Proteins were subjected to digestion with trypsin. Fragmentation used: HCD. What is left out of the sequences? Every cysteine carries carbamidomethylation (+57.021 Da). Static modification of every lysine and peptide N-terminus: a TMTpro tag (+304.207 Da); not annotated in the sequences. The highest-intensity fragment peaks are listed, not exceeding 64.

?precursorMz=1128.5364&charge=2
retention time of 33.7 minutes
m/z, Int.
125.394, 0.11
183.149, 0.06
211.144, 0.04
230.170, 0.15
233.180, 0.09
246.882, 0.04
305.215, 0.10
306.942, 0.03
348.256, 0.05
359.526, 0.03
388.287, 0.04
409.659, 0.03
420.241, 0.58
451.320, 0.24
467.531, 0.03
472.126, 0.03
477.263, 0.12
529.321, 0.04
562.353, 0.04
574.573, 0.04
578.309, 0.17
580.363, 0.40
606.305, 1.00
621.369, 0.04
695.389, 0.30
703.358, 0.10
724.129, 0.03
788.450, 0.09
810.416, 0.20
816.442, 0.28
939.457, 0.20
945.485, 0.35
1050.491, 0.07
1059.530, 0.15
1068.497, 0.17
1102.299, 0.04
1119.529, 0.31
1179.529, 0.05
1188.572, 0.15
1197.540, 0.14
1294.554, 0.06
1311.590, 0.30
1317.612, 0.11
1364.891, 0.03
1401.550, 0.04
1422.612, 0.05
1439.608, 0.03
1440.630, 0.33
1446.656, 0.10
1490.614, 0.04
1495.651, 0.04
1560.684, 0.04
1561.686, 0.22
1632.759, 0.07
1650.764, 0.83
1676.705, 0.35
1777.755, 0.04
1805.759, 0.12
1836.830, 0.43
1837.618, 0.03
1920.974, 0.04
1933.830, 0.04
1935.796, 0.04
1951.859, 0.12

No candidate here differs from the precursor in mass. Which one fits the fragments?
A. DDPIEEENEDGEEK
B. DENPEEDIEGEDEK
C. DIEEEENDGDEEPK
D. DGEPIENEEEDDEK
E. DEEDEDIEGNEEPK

Which one? D, DGEPIENEEEDDEK. Ion matches (b and y): 6 for A, 8 for B, 4 for C, 24 for D and 4 for E.

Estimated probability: 0.99
Assigned peaks:
m/z 183.149: int. PI-CO
m/z 211.144: int. PI
m/z 305.215: intact tag
m/z 420.241: b1
m/z 451.320: y1
m/z 477.263: b2
m/z 562.353: y2-H2O
m/z 578.309: a3
m/z 580.363: y2
m/z 606.305: b3
m/z 695.389: y3
m/z 703.358: b4
m/z 788.450: a5
m/z 810.416: y4
m/z 816.442: b5
m/z 939.457: y5
m/z 945.485: b6
m/z 1050.491: y6-H2O
m/z 1059.530: b7
m/z 1068.497: y6
m/z 1119.529: p-H2O 2+
m/z 1179.529: y7-H2O
m/z 1188.572: b8
m/z 1197.540: y7
m/z 1294.554: y8-NH3
m/z 1311.590: y8
m/z 1317.612: b9
m/z 1422.612: y9-H2O
m/z 1440.630: y9
m/z 1446.656: b10
m/z 1561.686: b11
m/z 1632.759: y11-H2O
m/z 1650.764: y11
m/z 1676.705: b12
m/z 1777.755: a13
m/z 1805.759: b13
m/z 1836.830: y13